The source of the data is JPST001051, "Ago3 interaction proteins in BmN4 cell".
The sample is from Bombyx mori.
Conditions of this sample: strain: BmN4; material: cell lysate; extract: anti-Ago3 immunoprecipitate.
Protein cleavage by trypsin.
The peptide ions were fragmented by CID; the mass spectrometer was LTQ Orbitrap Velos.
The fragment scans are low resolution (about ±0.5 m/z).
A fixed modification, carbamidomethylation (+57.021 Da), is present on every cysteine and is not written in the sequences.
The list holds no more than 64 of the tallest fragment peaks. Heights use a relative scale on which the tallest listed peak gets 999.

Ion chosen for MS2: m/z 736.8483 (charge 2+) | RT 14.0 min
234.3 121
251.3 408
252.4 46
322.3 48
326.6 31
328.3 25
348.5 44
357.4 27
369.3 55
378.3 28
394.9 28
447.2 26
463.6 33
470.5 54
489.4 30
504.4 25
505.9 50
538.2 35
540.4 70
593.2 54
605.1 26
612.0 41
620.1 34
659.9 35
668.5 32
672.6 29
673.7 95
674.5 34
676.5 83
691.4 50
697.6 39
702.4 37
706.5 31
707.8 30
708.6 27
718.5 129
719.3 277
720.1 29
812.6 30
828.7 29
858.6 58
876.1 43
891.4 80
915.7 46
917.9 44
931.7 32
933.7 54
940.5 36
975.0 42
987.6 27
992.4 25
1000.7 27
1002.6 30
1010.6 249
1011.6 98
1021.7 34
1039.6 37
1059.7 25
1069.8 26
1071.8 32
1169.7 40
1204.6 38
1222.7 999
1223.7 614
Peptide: LHPDPMELYSDR
Chance of being right: 90%
Not ruled out: none found
Modified residues: none
Elemental formula: C64H97N17O21S
Calculated monoisotopic mass: 1471.6766 Da
Mass error: +3.7 ppm
Bonds covered: 4 of 11
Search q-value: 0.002
Source protein: Piwi-like protein Siwi (Siwi, A8D8P8)
Position in protein: 212-223
Observed mass: 1471.682 Da
Order not shown by the fragments: L1-H2, P5-L8, Y9-R12
Annotation: 234.3 b2-NH3 | 251.3 b2 | 348.5 b3 | 505.9 y8++ | 540.4 y4 | 612.0 y10++ | 933.7 b8 | 1010.6 y8 | 1011.6 y8 isotope | 1204.6 y10-H2O | 1222.7 y10 | 1223.7 y10 isotope